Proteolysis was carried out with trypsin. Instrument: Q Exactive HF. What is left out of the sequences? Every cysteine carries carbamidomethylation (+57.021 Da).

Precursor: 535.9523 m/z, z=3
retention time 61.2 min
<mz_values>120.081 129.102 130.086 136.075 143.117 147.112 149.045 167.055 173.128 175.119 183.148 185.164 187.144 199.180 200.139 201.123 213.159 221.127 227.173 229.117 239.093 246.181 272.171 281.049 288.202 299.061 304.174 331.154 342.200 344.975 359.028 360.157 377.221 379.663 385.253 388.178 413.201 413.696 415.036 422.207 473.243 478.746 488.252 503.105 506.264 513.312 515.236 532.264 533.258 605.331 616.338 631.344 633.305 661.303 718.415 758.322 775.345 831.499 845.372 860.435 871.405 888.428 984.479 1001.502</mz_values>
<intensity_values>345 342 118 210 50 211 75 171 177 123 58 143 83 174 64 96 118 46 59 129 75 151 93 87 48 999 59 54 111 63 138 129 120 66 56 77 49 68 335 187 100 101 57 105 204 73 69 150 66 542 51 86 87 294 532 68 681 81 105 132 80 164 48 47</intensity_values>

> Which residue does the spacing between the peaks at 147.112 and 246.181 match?
The residue mass of valine (V) is 99.068, which matches the gap of 99.069.

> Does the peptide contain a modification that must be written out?
Modifications to report: none.

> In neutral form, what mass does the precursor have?
In daltons, 1604.835, from (m/z − 1.00728) × 3.

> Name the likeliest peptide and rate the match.
FRGGNENILVEMVK, firm, 99%

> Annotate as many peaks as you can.
immonium F at 120.081, y1-H2O at 129.102, y1-NH3 at 130.086, y1 at 147.112, int. LV-CO at 185.164, int. IL-CO at 199.180, int. VE-CO at 201.123, int. LV at 213.159, int. IL at 227.173, int. VE at 229.117, y2 at 246.181, b2 at 304.174, b6^2 at 331.154, int. LVE at 342.200, int. VEM at 360.157, y3 at 377.221, b7-NH3^2 at 379.663, b7^2 at 388.178, int. LVEM at 473.243, y4-H2O at 488.252, y4 at 506.264, b5-NH3 at 515.236, b5 at 532.264, y5 at 605.331, a6 at 633.305, b6 at 661.303, y6 at 718.415, b7-NH3 at 758.322, b7 at 775.345, y7 at 831.499, a8 at 860.435, b8-NH3 at 871.405, b8 at 888.428, b9-NH3 at 984.479

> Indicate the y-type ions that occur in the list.
y1, y2, y3, y4, y5, y6 and y7.

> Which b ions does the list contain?
b2, b5, b6, b7 and b8.

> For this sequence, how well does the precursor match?
m/z calculated: 535.9521. Resulting error: +0.4 ppm.

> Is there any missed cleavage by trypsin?
The count is 1, after R2.